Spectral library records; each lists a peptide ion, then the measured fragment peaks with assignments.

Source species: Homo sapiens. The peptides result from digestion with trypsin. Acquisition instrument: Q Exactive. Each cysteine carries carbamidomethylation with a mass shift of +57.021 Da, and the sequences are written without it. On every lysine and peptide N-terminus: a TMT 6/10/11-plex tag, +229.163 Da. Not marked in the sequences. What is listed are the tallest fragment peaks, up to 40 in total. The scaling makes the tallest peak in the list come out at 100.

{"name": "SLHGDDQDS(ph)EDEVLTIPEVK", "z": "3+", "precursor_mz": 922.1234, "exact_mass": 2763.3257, "msms": {"110.071": [13, "imm H"], "176.159": 7, "188.159": 5, "198.076": 9, "199.107": [7, "internal PE-28"], "227.102": [10, "internal PE"], "230.170": [51, "whole tag"], "248.180": 17, "267.097": 6, "314.098": 6, "317.202": [12, "b1"], "324.119": 6, "370.201": [6, "b5(2+)"], "376.275": [33, "y1"], "427.714": [17, "b6(2+)"], "429.125": 7, "430.285": [17, "b2"], "436.229": 5, "475.343": [29, "y2"], "491.743": [12, "b7(2+)"], "539.351": [8, "a3"], "549.257": [14, "b8(2+)"], "567.345": [21, "b3"], "583.769": [8, "b9-98(2+)"], "589.388": 8, "604.386": [9, "y3"], "634.291": 7, "696.797": 7, "697.291": 9, "701.438": [100, "y4"], "705.801": [29, "b11-98(2+)"], "739.389": [12, "b5"], "754.791": [6, "b11(2+)"], "756.326": 7, "761.320": 6, "770.322": [17, "b12-98(2+)"], "814.525": [8, "y5"], "854.419": [22, "b6"], "915.571": [8, "y6"], "982.477": [11, "b7"]}}
Posterior probability: 99%

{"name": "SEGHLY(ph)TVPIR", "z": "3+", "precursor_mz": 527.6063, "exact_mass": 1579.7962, "msms": {"110.071": [100, "imm H"], "112.086": [6, "imm R-17"], "158.092": [11, "y1-17"], "167.081": 6, "175.118": [47, "y1"], "183.149": [19, "internal PI-28"], "211.143": [10, "internal PI"], "216.042": [10, "imm Y(ph)"], "230.169": [38, "whole tag"], "248.180": 11, "255.144": 7, "271.175": [7, "y2-17"], "306.668": 31, "317.201": [7, "b1"], "320.665": [25, "b4(2+)"], "327.194": 6, "357.120": [8, "internal LY(ph)"], "368.228": [26, "y3-17"], "376.275": 11, "385.255": [28, "y3"], "418.249": [7, "a2"], "440.158": [8, "internal LY(ph)T-18"], "446.244": [35, "b2"], "458.167": [6, "internal LY(ph)T"], "475.269": [10, "a3"], "478.298": 20, "484.324": [7, "y4"], "487.305": 6, "498.721": [11, "b6(2+)"], "503.264": [66, "b3"], "540.240": [7, "b7-18(2+)"], "540.333": 6, "585.370": [18, "y5"], "612.328": [23, "a4"], "640.323": [25, "b4"], "748.434": 9, "797.466": 6, "798.466": 11, "828.397": [19, "y6"], "941.482": [10, "y7"]}}
Posterior probability: 99%

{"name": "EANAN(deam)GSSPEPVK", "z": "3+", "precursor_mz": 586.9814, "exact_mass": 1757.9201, "msms": {"110.071": 42, "116.070": 10, "120.081": 17, "136.076": 10, "158.092": 14, "169.133": 19, "175.119": 49, "176.159": 10, "188.160": 9, "199.107": [29, "internal PE-28"], "215.114": 8, "227.102": [24, "internal PE"], "230.170": [68, "whole tag"], "248.180": 10, "286.702": [13, "y3(2+)"], "331.217": [12, "a1"], "359.212": [28, "b1"], "376.275": [89, "y1"], "400.230": 21, "430.250": [19, "b2"], "458.280": 12, "475.344": [36, "y2"], "487.306": 9, "515.329": 13, "529.272": 17, "544.292": [51, "b3"], "572.396": [100, "y3"], "615.329": [29, "b4"], "644.380": 25, "659.319": 19, "683.434": [9, "y4-18"], "730.355": [31, "b5"], "773.424": 11, "787.376": [15, "b6"], "798.490": [9, "y5"], "846.414": [9, "a7"], "856.396": [8, "b7-18"], "874.407": [8, "b7"], "943.425": [8, "b8-18"], "1015.516": 26}}
Posterior probability: 99%

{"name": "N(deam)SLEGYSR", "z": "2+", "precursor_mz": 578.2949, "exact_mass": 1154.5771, "msms": {"110.071": 100, "115.087": 5, "116.071": 5, "136.076": [33, "imm Y"], "147.113": 13, "158.092": [10, "y1-17"], "175.119": [23, "y1"], "176.159": 6, "188.159": 7, "204.134": 24, "225.098": 4, "230.170": [35, "whole tag"], "245.124": [5, "y2-17"], "248.180": 11, "267.108": 5, "273.212": 19, "292.128": 5, "301.150": 5, "301.207": 21, "319.161": 11, "345.197": [21, "b1"], "372.280": 7, "376.275": 7, "400.275": 27, "425.241": 4, "432.228": [5, "b2"], "434.247": 11, "448.245": 16, "482.235": [9, "y4"], "499.343": 13, "512.767": 9, "556.365": 9, "643.397": 7, "674.355": [5, "b4"], "686.440": 5, "709.367": 4, "731.376": [10, "b5"], "758.423": 62, "811.393": [18, "y7"], "998.460": 8}}
Posterior probability: 99%

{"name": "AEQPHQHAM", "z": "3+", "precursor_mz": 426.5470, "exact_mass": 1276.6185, "msms": {"110.071": [100, "imm H"], "133.032": 13, "150.058": [35, "y1"], "173.092": 5, "175.119": 8, "194.625": 6, "207.124": [16, "internal PH-28"], "209.103": [8, "internal HA"], "220.119": 12, "221.104": 19, "230.170": [25, "whole tag"], "235.119": [22, "internal PH"], "248.114": 9, "249.098": 14, "266.124": [14, "internal HQ"], "273.212": [16, "a1"], "301.207": [37, "b1"], "358.155": [5, "y3"], "363.177": [13, "internal QPH"], "368.146": 4, "374.202": 7, "382.716": 26, "388.240": 5, "396.713": [10, "b5(2+)"], "402.254": [20, "a2"], "405.226": 10, "416.234": 12, "430.249": [67, "b2"], "447.276": 37, "460.742": [7, "b6(2+)"], "530.313": [17, "a3"], "541.282": [8, "b3-17"], "547.275": 5, "558.308": [81, "b3"], "747.400": 4, "764.425": [7, "a5"], "775.394": [5, "b5-17"], "792.418": [15, "b5"], "809.447": 5, "920.478": [5, "b6"]}}
Posterior probability: 98%